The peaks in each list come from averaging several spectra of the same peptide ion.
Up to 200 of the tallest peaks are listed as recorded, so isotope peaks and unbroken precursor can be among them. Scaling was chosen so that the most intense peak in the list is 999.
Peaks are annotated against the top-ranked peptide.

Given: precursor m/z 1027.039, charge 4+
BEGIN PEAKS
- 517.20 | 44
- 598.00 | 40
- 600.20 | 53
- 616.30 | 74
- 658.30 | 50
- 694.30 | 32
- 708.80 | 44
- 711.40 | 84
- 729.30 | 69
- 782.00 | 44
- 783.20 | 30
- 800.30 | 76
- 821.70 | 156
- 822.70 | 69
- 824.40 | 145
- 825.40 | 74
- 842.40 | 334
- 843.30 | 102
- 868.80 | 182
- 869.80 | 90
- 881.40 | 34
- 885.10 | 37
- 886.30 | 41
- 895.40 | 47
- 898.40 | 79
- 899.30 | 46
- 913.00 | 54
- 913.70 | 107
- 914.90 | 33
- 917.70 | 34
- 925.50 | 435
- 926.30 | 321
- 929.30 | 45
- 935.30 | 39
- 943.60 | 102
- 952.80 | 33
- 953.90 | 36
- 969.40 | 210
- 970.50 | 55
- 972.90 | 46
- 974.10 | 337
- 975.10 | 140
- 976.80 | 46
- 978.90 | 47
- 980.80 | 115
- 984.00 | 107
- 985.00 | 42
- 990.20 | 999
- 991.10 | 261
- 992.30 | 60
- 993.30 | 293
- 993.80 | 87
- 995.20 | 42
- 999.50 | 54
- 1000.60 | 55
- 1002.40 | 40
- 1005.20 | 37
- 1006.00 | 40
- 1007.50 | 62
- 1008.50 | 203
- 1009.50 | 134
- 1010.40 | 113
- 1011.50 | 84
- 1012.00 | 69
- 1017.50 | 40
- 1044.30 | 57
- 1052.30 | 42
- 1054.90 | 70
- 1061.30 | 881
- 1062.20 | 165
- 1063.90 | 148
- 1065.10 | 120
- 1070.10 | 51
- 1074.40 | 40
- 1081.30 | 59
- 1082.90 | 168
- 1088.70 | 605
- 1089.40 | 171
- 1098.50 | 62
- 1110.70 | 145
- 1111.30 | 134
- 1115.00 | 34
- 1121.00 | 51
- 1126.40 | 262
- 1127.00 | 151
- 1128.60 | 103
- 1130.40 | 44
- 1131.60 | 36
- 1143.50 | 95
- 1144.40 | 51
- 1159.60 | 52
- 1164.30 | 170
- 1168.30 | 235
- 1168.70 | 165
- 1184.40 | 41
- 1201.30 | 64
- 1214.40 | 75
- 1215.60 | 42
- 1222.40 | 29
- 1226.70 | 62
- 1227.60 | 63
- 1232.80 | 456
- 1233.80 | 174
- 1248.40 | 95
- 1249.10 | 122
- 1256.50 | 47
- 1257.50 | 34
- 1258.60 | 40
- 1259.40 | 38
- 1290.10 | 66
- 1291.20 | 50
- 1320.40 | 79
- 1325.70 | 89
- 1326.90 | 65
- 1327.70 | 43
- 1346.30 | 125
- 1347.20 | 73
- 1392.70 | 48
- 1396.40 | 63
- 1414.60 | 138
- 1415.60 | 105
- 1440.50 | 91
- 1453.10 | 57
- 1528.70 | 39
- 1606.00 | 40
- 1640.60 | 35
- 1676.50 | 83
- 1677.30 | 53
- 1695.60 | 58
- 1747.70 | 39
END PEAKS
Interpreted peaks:
y10: 1098.50
y11 +K: 1226.70
y12 +V: 1325.70
y16²⁺: 868.80
y17²⁺ +N: 925.50
y18²⁺ +E: 990.20
y20²⁺ +AA: 1061.30
y21²⁺ +V: 1110.70
y22²⁺ +D: 1168.30
y23²⁺ +E: 1232.80
y25²⁺ +NI: 1346.30
y32³⁺: 1088.70
y33³⁺ +I: 1126.40
y34³⁺ +L: 1164.30
y37³⁺ +GPV: 1248.40
b5: 517.20
b6 +V: 616.30
b7 +L: 729.30
b8 +I: 842.40
b13: 1258.60
b15 +GV: 1414.60
b16 +N: 1528.70
b20²⁺: 993.30
b23²⁺ +AAE: 1128.60
b29²⁺: 1440.50
b7-H2O: 711.40
b8-H2O: 824.40
b20-H2O²⁺: 984.00
y9 or b10-NH3: 969.40
b8 M+1: 843.30
b13 M+1: 1259.40
b15 M+1: 1415.60
Candidate: SFQGPVLIGSSQGGVNIEDVAAENPEAIVKEPVDIIEGVK (secure, 99%)
Calculated mass: 4104.1267 Da

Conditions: Material from Rattus norvegicus was analysed. Fragmentation: CID. Low-resolution MS/MS; allow 0.5 m/z on fragment masses.